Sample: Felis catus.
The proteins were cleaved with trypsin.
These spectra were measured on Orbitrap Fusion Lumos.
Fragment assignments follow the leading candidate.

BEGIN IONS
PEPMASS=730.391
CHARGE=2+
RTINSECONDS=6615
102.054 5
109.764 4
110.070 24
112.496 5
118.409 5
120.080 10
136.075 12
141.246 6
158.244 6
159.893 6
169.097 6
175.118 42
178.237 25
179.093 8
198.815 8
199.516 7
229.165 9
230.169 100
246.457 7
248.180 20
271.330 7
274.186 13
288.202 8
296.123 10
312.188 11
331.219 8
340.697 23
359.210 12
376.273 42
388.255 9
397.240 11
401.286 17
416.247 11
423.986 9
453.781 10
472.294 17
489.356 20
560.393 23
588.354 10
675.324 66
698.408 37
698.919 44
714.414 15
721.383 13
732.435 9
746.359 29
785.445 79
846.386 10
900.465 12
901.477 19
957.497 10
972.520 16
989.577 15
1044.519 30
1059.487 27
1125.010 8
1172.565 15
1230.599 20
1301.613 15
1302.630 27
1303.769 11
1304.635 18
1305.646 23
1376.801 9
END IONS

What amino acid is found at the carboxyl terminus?
It is arginine (R).

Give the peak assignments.
175.118 (y1 +R); 288.202 (y2 +L); 401.286 (y3 +L); 714.414 (y6 +PSE); 785.445 (y7 +A); 900.465 (y8 +D); 957.497 (y9 +G); 1044.519 (y10 +S); 416.247 (b1 +(+229.16)-W); 675.324 (b4 +SGD); 746.359 (b5 +A); 1059.487 (b8 +PSE); 1172.565 (b9 +L); 388.255 (a1); 721.383 (p-18^2); 102.054 (imm E); 230.169 (intact tag)

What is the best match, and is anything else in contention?
(+229.16)-WSGDAPSELLR
Estimated confidence: 99%
Close rivals: n/a

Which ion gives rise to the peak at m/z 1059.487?
The ion observed at m/z 1059.487 is b8. It represents the first 8 residues (WSGDAPSE), charge 1+.

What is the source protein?
J domain-containing protein (DNAJC12, A0ABI7Z2U6), residues 210 to 220.

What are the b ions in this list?
b1, b4, b5, b8 and b9.

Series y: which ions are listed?
y1, y2, y3, y6, y7, y8, y9 and y10.